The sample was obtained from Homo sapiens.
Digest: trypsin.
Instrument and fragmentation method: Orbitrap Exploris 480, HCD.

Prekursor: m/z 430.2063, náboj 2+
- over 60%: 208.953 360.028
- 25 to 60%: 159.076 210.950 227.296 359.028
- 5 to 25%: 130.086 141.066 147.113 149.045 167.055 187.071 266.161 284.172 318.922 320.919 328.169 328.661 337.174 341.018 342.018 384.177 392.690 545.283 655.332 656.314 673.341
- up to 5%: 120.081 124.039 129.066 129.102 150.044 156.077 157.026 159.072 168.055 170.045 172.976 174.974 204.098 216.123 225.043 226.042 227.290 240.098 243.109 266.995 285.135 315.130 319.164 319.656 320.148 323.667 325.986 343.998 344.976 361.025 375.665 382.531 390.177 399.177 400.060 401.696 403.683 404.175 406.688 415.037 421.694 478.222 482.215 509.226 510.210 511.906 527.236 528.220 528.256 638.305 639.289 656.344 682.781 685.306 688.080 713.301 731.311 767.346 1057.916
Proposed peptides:
1. GEQNFHK: confident, 98%
PTMs: none
Theoretical neutral mass: 858.3984 Da
Precursor error: -0.4 ppm
Explained intensity: 29%
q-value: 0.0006
Protein's organism: Homo sapiens
Measured neutral mass: 858.398 Da
Specificity: one end was not made by the enzyme
Order taken from the database: N4-F5
Assigned peaks:
| m/z | ion |
|---|---|
| 120.081 | immonium F |
| 129.102 | y1-18 |
| 130.086 | y1-17 |
| 147.113 | y1 |
| 159.076 | a2 |
| 187.071 | b2 |
| 266.161 | y2-18 |
| 284.172 | y2 |
| 315.130 | b3 |
| 328.661 | y5-17^2 |
| 337.174 | y5^2 |
| 390.177 | QNF internal |
| 392.690 | y6-18^2 |
| 399.177 | NFH internal |
| 401.696 | y6^2 |
| 421.694 | parent-17^2 |
| 527.236 | QNFH internal |
| 528.256 | y4-17 |
| 545.283 | y4 |
| 656.314 | y5-17 |
| 673.341 | y5 |
| 685.306 | a6 |
| 713.301 | b6 |